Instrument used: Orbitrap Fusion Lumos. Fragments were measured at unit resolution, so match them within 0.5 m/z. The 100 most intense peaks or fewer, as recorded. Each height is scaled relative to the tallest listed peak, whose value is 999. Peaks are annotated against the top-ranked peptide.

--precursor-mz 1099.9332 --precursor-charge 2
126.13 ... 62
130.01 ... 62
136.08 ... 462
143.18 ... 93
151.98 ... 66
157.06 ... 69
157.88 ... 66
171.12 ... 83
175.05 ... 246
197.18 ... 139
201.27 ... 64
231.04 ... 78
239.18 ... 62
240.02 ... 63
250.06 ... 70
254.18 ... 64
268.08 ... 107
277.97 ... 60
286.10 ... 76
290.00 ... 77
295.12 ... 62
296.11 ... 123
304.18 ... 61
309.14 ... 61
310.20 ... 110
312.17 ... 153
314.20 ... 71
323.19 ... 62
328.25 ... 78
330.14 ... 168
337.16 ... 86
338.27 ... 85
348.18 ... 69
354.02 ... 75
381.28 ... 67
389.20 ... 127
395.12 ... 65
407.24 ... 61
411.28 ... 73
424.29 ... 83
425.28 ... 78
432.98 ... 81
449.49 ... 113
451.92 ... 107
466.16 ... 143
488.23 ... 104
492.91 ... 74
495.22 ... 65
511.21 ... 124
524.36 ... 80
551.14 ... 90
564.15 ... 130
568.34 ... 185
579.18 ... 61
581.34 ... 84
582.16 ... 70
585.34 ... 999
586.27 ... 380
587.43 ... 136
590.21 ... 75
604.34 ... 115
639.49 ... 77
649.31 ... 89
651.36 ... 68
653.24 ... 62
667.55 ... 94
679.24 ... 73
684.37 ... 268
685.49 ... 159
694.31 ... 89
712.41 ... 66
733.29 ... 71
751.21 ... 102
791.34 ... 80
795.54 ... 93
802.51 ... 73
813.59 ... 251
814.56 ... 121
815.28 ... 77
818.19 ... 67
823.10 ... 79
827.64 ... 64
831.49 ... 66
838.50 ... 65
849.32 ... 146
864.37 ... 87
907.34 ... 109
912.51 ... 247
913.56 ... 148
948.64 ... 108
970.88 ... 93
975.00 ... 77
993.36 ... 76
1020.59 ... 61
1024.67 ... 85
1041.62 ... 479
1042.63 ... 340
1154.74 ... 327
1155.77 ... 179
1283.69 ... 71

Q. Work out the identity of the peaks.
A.
mz,ion
175.05,y1
290.00,y2
389.20,y3
488.23,y4
585.34,y5
684.37,y6
813.59,y7
912.51,y8
1041.62,y9
1154.74,y10
1283.69,y11
171.12,b2
286.10,b3
157.06,y1-H2O
568.34,y5-NH3
268.08,b3-H2O
818.19,b7-H3PO4
143.18,a2
586.27,y5 M+1
814.56,y7 M+1
913.56,y8 M+1
1042.63,y9 M+1
1155.77,y10 M+1

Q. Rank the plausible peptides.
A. AVDS[Phospho]S[Phospho]S[Phospho]EEIEVEVPVVDR - near certain, 99%